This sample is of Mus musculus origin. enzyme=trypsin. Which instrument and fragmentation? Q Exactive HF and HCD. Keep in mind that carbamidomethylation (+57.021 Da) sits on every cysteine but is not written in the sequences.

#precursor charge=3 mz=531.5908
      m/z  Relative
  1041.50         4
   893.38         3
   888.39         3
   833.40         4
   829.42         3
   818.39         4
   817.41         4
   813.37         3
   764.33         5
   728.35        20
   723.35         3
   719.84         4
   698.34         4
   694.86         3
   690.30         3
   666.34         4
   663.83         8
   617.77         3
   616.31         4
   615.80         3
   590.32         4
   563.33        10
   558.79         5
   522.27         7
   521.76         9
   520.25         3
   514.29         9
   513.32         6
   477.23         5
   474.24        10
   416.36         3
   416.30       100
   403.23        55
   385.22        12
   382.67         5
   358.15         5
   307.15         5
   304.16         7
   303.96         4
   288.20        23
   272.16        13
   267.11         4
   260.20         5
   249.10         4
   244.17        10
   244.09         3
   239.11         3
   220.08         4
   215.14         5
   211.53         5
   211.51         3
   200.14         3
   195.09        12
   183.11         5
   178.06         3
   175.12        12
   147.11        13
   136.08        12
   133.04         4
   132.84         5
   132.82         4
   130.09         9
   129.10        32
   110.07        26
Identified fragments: y1 +R = 175.12; y5 = 563.33; y7 +EH = 829.42; y9 +PD = 1041.50; y11 2+ +ER = 663.83; y12 2+ +E = 728.35; b2 +HE = 267.11; b6 = 764.33; b6 2+ = 382.67; b7 +E = 893.38; b10 2+ +HGF = 617.77; y12-NH3 2+ = 719.84; b2-H2O = 249.10; a2 = 239.11; imm H = 110.07
Candidates:
1. HEERPDEHGFIAR, 99%
Modifications: none
Formula: C68H101N23O22
Monoisotopic mass: 1591.7492 Da
Precursor error: +0.9 ppm
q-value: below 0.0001
Source protein: Heat shock protein beta-6 (Hspb6, Q5EBG6)
Position in protein: 103-115
Taxon: Mus musculus